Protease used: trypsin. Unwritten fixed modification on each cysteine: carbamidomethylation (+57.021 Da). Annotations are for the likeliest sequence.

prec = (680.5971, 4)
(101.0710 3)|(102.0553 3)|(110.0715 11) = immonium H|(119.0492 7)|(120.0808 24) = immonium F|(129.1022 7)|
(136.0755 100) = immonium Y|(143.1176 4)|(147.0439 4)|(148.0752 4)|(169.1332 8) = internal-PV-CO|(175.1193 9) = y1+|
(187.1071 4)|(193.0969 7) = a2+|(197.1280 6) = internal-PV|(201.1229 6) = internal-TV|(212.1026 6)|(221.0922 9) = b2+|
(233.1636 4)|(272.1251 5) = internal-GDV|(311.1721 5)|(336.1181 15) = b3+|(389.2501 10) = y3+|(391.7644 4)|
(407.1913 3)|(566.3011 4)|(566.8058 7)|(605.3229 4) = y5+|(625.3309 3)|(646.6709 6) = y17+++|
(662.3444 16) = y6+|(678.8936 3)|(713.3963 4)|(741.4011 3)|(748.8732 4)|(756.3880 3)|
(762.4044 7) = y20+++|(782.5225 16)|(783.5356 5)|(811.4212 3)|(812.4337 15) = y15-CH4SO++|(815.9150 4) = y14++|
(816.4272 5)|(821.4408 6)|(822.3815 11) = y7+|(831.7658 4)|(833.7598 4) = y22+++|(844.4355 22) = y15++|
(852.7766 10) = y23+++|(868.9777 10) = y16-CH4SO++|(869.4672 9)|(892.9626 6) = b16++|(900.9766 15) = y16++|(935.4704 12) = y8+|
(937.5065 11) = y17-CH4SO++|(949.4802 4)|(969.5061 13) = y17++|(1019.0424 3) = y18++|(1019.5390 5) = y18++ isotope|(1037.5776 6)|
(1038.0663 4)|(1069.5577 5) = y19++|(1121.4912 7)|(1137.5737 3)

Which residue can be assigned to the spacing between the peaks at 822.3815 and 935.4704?
For a gap of 113.0889, the match is leucine or isoleucine (L/I), with residue mass 113.0841.

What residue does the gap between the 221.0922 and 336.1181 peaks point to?
Taking the difference yields 115.0259, in agreement with aspartate (D), residue mass 115.0269.

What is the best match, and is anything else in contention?
YGDVFTVHLGPRPVVM[Oxidation]LCGTDTIR
Confidence: firm

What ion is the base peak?
Identity of m/z 136.0755: immonium Y - the immonium ion of tyrosine.

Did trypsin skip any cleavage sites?
No missed cleavages.

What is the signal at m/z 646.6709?
The annotation at m/z 646.6709 is y17+++, which stands for the last 17 residues (HLGPRPVVMLCGTDTIR), charge 3+.